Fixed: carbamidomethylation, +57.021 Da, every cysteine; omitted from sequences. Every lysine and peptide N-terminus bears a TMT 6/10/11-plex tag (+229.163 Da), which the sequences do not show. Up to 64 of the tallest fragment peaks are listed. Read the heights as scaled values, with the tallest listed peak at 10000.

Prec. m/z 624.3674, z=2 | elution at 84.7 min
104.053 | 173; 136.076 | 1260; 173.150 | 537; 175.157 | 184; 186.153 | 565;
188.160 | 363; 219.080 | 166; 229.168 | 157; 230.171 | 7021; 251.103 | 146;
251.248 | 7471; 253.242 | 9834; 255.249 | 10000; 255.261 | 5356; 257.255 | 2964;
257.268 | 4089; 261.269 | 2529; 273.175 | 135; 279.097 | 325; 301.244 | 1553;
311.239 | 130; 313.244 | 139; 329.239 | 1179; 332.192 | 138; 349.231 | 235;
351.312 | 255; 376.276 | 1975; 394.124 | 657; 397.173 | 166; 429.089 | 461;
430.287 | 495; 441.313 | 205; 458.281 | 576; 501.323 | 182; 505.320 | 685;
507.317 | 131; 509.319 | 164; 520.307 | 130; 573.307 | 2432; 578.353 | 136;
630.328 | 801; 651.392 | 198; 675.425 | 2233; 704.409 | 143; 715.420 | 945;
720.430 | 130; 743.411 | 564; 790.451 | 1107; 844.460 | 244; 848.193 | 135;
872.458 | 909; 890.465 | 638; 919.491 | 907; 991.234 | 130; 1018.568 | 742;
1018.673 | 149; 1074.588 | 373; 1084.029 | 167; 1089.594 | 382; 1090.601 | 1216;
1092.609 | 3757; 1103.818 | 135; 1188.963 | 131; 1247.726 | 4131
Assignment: VEDGLEK
Chance of being right: 0.98
Chemical formula: C49[13C]8H96N10[15N]2O18 | Monoisotopic mass: 1246.7175 Da | Precursor mass error: +2.2 ppm | Explained intensity: 32% | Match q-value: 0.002 | Protein: catechol O-methyltransferase (A0A3Q2G899) | Organism: Cyprinodon variegatus | Precursor neutral mass: 1246.720 Da | Order taken from the database: none
Fragment matches: {"230.171": "tag ion", "301.244": "a1", "329.239": "b1", "376.276": "y1", "430.287": "a2", "458.281": "b2", "505.320": "y2", "573.307": "b3", "630.328": "b4", "675.425": "y4", "715.420": "a5", "743.411": "b5", "790.451": "y5", "844.460": "a6", "872.458": "b6", "919.491": "y6", "1247.726": "prec"}

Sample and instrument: The sample analysed here came from Cyprinodon variegatus. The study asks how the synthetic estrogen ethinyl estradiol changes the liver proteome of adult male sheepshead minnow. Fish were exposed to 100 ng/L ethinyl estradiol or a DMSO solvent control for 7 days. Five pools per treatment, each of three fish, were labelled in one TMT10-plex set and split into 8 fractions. The protease used was trypsin. The data come from LTQ Orbitrap Elite.